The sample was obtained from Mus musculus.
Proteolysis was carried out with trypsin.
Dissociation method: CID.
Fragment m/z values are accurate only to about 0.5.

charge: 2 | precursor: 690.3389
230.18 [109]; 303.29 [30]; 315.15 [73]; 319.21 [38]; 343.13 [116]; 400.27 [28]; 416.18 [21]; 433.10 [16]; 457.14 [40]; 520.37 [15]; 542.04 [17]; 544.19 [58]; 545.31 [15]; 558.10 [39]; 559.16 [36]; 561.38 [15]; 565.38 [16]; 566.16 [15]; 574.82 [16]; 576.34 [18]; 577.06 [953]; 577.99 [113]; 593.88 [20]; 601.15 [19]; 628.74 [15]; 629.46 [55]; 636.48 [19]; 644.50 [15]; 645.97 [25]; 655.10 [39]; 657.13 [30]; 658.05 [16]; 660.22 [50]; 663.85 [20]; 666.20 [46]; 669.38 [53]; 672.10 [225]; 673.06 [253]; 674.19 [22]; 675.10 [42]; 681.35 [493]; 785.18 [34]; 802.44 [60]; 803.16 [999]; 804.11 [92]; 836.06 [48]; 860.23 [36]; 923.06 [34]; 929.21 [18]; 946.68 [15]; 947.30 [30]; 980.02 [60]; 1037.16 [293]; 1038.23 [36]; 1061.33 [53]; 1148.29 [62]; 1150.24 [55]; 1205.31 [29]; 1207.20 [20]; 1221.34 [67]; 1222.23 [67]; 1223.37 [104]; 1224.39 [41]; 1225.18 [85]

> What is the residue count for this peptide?
Its length is 13 residues.

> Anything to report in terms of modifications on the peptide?
Yes: a TMT 6/10/11-plex tag on the N-terminus.

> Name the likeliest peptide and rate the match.
[+229.1629]-IGGSGSDGSNSGR
Confidence in the match: high
Lower-ranked matches: n/a

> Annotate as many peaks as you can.
315.15 (a1), 343.13 (b1), 457.14 (b3), 544.19 (b4), 545.31 (b4 isotope), 577.06 (y6), 577.99 (y6 isotope), 601.15 (b5), 660.22 (a6), 675.10 (y7-NH3), 681.35 (precursor-H2O^2), 785.18 (b7-H2O), 803.16 (b7), 804.11 (b7 isotope), 836.06 (y9), 860.23 (b8), 929.21 (b9-H2O), 947.30 (b9), 1037.16 (y12), 1038.23 (y12 isotope), 1061.33 (b10), 1148.29 (b11), 1205.31 (b12)

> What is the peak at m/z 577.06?
For m/z 577.06, the assignment is y6: the last 6 residues (GSNSGR), charge 1+.

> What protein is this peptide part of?
Protein-L-isoaspartate O-methyltransferase (Pcmt1, E0CYV0), residues 6 to 18.

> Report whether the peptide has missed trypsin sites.
Zero.

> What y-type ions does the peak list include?
y6, y9 and y12.